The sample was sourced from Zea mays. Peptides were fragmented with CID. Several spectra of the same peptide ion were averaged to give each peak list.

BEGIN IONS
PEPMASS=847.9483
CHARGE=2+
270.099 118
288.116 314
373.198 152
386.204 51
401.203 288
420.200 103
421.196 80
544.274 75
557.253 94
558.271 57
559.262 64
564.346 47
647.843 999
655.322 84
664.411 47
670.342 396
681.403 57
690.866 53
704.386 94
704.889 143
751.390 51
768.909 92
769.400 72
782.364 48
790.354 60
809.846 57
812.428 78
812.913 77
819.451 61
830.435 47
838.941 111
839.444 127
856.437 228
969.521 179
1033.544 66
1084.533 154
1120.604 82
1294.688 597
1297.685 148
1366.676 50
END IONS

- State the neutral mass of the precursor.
  Neutral mass: 1693.882 Da; formula: (m/z − 1.00728) × 2.

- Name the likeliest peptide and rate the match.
  ASEIPLDISVLHNMR
How sure: 99%

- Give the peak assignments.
  b3-H2O	270.099
b3	288.116
b4	401.203
y3	420.200
y4	557.253
y11 2+	647.843
y5	670.342
y12 2+	704.386
y12 2+ isotope	704.889
y13 2+	768.909
y6	769.400
y14 2+	812.428
precursor-H2O 2+	838.941
b8	839.444
y7	856.437
y8	969.521
y9	1084.533
b11-H2O	1120.604
y11	1294.688

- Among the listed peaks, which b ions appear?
  b3, b4 and b8.

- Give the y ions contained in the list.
  y3, y4, y5, y6, y7, y8, y9, y11, y12, y13 and y14.